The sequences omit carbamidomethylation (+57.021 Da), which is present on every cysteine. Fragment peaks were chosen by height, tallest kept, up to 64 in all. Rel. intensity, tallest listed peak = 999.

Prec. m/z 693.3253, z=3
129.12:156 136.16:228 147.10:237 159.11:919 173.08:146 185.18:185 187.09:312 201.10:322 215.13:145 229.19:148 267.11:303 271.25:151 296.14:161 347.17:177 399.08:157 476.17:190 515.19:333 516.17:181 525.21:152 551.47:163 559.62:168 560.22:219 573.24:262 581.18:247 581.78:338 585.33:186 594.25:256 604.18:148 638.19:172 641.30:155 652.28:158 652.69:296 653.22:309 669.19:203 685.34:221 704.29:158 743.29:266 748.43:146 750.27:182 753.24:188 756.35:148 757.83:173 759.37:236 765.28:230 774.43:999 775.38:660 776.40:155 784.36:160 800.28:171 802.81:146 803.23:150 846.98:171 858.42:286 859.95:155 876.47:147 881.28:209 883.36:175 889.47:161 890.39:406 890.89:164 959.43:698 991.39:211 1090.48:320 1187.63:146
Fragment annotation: 147.10 y1 +K | 347.17 y3 +SL | 476.17 y4 +E | 774.43 y8 | 1187.63 y11 +FID(+37.95) | 594.25 y11++ | 638.19 y12++ +S | 753.24 y15++ +SSG | 890.39 y18++ +SAD | 187.09 b2 +SV | 573.24 b6 | 653.22 b13++ | 129.12 y1-H2O | 756.35 y8-H2O | 159.11 a2
Call: SVISADSSGSFIDGAGLESLK, carrying a calcium ion in place of two protons (+37.947 Da) at an undetermined site
Match confidence: 40%

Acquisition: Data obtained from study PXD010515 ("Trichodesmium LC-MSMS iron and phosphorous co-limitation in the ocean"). The sample analysed here came from Trichodesmium erythraeum IMS101. The sample: strain: IMS101. Digestion protease: trypsin. MS used: Orbitrap Fusion. Low-resolution MS/MS; allow 0.5 m/z on fragment masses.